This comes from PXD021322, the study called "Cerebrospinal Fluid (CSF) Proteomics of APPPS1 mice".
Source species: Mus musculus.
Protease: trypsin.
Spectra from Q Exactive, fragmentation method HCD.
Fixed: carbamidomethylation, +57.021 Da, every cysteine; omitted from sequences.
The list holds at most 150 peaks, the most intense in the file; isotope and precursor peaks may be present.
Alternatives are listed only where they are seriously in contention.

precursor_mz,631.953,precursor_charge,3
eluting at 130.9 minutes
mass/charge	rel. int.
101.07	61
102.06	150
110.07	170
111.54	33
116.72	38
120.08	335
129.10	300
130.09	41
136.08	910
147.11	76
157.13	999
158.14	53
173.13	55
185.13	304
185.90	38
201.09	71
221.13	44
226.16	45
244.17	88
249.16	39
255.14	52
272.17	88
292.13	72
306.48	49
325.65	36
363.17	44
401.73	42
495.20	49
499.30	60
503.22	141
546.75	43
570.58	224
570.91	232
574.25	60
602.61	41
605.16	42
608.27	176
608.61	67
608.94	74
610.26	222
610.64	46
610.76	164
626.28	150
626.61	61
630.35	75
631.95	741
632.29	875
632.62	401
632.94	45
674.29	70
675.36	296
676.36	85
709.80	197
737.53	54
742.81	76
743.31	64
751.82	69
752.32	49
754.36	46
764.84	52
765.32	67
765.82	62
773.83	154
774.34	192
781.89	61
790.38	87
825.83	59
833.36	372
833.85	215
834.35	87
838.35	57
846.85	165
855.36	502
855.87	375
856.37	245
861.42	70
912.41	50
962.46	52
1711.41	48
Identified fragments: a2 at 157.13 | immonium Y at 136.08 | parent^3 M+1 at 632.29 | parent^3 at 631.95 | y14^2 at 855.36 | parent^3 M+2 at 632.62 | y14^2 M+1 at 855.87 | immonium F at 120.08 | b2 at 185.13 | y5 at 675.36 | y14^2 M+2 at 856.37 | y14^3 M+1 at 570.91 | y14^3 at 570.58 | y12^2 at 709.80 | y13^2 M+1 at 774.34 | y15^3 at 608.27 | y14-NH3^2 at 846.85 | y13^2 at 773.83 | parent-NH3^3 at 626.28 | y2 at 272.17 | y6 at 790.38 | y5 M+1 at 676.36 | y15^3 M+2 at 608.94 | int. YQ at 292.13 | y7 at 861.42 | y11^2 at 674.29 | y13-NH3^2 at 765.32 | y15^3 M+1 at 608.61 | y13-NH3^2 M+1 at 765.82 | parent-NH3^3 M+1 at 626.61 | immonium Q at 101.07 | a2 M+1 at 158.14 | y8 at 962.46 | y13-H2O^2 at 764.84 | y2-NH3 at 255.14 | y9-NH3^2 at 546.75
Assignment: ALYQAEAFTADFQQPR + a calcium ion in place of two protons (+37.947 Da) (site open)
Posterior probability: 90%
Alternative assignments: none in contention
Protein match: Serine (or cysteine) peptidase inhibitor, clade A, member 3N (Serpina3n, G3X8T9) | Species: Mus musculus | Precursor neutral mass: 1892.837 Da